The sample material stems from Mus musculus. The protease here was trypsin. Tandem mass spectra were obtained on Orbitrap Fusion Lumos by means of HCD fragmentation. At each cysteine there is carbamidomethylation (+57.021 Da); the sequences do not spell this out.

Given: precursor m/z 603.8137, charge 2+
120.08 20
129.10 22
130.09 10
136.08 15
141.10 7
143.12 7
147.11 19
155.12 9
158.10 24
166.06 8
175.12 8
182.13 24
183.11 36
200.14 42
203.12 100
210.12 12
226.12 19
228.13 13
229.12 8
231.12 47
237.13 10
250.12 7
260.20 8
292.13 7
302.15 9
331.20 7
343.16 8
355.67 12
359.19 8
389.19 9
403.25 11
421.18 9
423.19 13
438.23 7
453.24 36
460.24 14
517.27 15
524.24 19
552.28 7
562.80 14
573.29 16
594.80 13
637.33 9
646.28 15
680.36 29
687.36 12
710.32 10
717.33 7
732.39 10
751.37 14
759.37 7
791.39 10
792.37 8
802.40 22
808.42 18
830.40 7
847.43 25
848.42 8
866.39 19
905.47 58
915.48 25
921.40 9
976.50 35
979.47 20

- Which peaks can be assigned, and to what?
  147.11 -> y1 +K | 260.20 -> y2 +L | 680.36 -> y5 +YQE | 808.42 -> y6 +Q | 905.47 -> y7 +P | 453.24 -> y7++ | 976.50 -> y8 +A | 231.12 -> b2 +MV | 302.15 -> b3 +A | 129.10 -> y1-H2O | 130.09 -> y1-NH3 | 791.39 -> y6-NH3 | 203.12 -> a2 | 389.19 -> internal PQY | 646.28 -> internal PQYQE | 759.37 -> internal PQYQEL | 136.08 -> immonium Y

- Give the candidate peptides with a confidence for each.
  - MVAPQYQELK | 99%

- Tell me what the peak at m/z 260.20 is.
  The annotation at m/z 260.20 is y2, which stands for the last 2 residues (LK), charge 1+.

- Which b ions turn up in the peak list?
  b2 and b3.

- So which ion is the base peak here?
  The identity of the m/z 203.12 peak is a2: the first 2 residues (MV), charge 1+, minus CO.